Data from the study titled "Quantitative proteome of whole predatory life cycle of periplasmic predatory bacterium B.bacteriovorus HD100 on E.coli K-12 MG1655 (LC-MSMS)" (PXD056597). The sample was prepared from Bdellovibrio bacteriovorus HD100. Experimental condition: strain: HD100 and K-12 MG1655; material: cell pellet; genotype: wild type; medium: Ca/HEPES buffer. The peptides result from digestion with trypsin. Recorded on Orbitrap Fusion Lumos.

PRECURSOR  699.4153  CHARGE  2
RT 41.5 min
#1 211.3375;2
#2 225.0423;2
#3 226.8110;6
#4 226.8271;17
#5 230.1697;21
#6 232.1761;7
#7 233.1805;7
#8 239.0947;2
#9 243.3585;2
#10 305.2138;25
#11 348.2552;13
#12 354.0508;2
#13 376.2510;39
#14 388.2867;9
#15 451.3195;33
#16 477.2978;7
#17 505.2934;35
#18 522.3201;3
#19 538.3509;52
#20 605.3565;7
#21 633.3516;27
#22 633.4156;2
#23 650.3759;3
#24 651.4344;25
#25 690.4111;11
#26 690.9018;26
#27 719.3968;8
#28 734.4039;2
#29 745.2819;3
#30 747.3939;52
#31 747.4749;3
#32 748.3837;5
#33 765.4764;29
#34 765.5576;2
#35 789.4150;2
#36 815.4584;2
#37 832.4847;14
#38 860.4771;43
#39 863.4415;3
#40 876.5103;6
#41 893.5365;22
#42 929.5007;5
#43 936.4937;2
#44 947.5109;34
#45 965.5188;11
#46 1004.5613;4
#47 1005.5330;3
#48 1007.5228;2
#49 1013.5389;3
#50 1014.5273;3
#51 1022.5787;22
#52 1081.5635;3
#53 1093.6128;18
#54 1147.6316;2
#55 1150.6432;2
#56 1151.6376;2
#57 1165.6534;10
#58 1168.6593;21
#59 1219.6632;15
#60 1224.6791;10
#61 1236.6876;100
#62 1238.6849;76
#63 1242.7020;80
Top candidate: (tmtpro)-AEQNLSK(tmtpro)
ID confidence: 99%
PTMs: a TMTpro tag on the N-terminus and a TMTpro tag on K7
Elemental formula: C48[13C]14H106N12[15N]4O19
Precursor mass error: -0.8 ppm
Intensity explained: 54%
Cleavages seen: 6 of 6
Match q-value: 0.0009
Protein match: Uncharacterized protein (Bd2697, Q6MJS2)
Position in protein: 196-202
Species: Bdellovibrio bacteriovorus
Measured neutral mass: 1396.816 Da
Peak identities:
305.2138 intact tag
348.2552 a1
376.2510 b1
451.3195 y1
477.2978 a2
505.2934 b2
538.3509 y2
605.3565 a3
633.3516 b3
651.4344 y3
690.4111 precursor-H2O^2
690.9018 precursor-NH3^2
719.3968 a4
747.3939 b4
765.4764 y4
832.4847 a5
860.4771 b5
876.5103 y5-NH3
893.5365 y5
929.5007 b6-H2O
947.5109 b6
1004.5613 y6-H2O
1022.5787 y6